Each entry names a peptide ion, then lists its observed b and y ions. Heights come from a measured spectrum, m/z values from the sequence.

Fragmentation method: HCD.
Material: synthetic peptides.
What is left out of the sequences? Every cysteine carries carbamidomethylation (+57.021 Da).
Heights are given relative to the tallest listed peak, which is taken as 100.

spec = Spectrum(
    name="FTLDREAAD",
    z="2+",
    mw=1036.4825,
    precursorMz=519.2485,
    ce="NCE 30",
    mz=np.array([134.045, 205.082, 249.123, 417.211, 561.263, 676.290, 762.378, 789.374, 833.415, 890.421, 904.452]),
    intensity=np.array([13, 12, 33, 4, 9, 26, 5, 100, 21, 38, 11]),
    annotation=["y1", "y2", "b2", "b7 2+", "y5", "y6", "b6", "y7", "b7", "y8", "b8"]
)

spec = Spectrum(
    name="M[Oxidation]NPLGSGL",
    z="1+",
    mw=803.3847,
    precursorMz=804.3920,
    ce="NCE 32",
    mz=np.array([189.123, 262.086, 276.155, 333.177, 359.138, 446.261, 472.222, 529.244, 543.314, 616.276, 657.357, 673.297]),
    intensity=np.array([5, 59, 2, 8, 32, 6, 19, 9, 100, 8, 4, 2]),
    annotation=["y2", "b2", "y3", "y4", "b3", "y5", "b4", "b5", "y6", "b6", "y7", "b7"]
)

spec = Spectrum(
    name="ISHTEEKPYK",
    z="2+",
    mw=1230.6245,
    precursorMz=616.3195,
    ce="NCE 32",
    mz=np.array([147.113, 201.123, 310.176, 338.182, 407.229, 439.230, 516.261, 535.324, 543.267, 559.777, 568.273, 664.366, 697.315, 793.409, 825.410, 894.457, 1031.516, 1085.526]),
    intensity=np.array([18, 7, 11, 23, 41, 8, 100, 15, 5, 68, 9, 11, 9, 24, 10, 55, 12, 5]),
    annotation=["y1", "b2", "y2", "b3", "y3", "b4", "y8 2+", "y4", "b9 2+", "y9 2+", "b5", "y5", "b6", "y6", "b7", "y7", "y8", "b9"]
)

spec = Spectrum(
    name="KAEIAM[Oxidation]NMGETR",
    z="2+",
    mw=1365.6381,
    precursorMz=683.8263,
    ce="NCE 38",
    mz=np.array([175.119, 200.139, 276.167, 329.182, 442.266, 462.231, 513.303, 593.271, 707.314, 854.349, 925.387, 1038.471, 1167.513, 1238.550]),
    intensity=np.array([42, 31, 100, 42, 19, 35, 4, 27, 50, 23, 46, 23, 15, 15]),
    annotation=["y1", "b2", "y2", "b3", "b4", "y4", "b5", "y5", "y6", "y7", "y8", "y9", "y10", "y11"]
)

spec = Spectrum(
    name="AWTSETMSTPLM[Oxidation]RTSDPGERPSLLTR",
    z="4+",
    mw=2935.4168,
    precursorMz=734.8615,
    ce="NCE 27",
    mz=np.array([175.119, 258.124, 359.171, 563.322, 648.011, 681.693, 710.704, 754.384, 788.067, 831.081, 860.091, 887.760, 893.774]),
    intensity=np.array([2, 16, 3, 100, 1, 2, 5, 6, 9, 3, 10, 2, 21]),
    annotation=["y1", "b2", "b3", "y10 2+", "y17 3+", "y18 3+", "y19 3+", "y20 3+", "y21 3+", "y22 3+", "y23 3+", "b24 3+", "y24 3+"]
)

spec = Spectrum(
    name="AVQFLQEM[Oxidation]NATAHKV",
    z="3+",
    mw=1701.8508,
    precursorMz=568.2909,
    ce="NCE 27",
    mz=np.array([118.086, 171.113, 246.181, 278.166, 299.171, 370.706, 383.240, 444.224, 446.240, 454.277, 508.745, 555.325, 559.324, 572.774, 626.362, 629.316, 702.851, 740.405, 766.880, 816.425, 887.440, 1016.483, 1144.542, 1257.626]),
    intensity=np.array([3, 52, 16, 1, 30, 2, 11, 6, 9, 8, 14, 17, 4, 34, 6, 52, 100, 9, 95, 3, 6, 13, 7, 3]),
    annotation=["y1", "b2", "y2", "y5 2+", "b3", "y7 2+", "y3", "y8 2+", "b4", "y4", "y9 2+", "y5", "b5", "y10 2+", "y6", "y11 2+", "y12 2+", "y7", "y13 2+", "b7", "y8", "y9", "y10", "y11"]
)

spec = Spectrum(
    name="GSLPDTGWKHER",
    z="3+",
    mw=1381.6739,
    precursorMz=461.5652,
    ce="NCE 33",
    mz=np.array([145.061, 175.119, 221.114, 304.162, 378.201, 406.712, 441.220, 457.236, 514.749, 563.275, 569.315, 619.817, 755.395, 812.416, 913.464, 1028.491]),
    intensity=np.array([4, 11, 3, 6, 3, 5, 22, 47, 23, 100, 15, 5, 5, 11, 11, 10]),
    annotation=["b2", "y1", "y3 2+", "y2", "y5 2+", "y6 2+", "y3", "y7 2+", "y8 2+", "y9 2+", "y4", "y10 2+", "y5", "y6", "y7", "y8"]
)

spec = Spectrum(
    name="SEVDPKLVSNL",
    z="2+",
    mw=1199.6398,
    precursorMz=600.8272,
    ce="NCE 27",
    mz=np.array([132.102, 217.082, 246.145, 316.150, 333.177, 385.742, 431.177, 478.258, 673.424, 769.409, 770.477, 868.477, 885.504, 955.509, 984.572, 1069.552]),
    intensity=np.array([18, 100, 13, 22, 7, 5, 15, 5, 2, 13, 78, 33, 31, 24, 27, 13]),
    annotation=["y1", "b2", "y2", "b3", "y3", "y7 2+", "b4", "b9 2+", "y6", "b7", "y7", "b8", "y8", "b9", "y9", "b10"]
)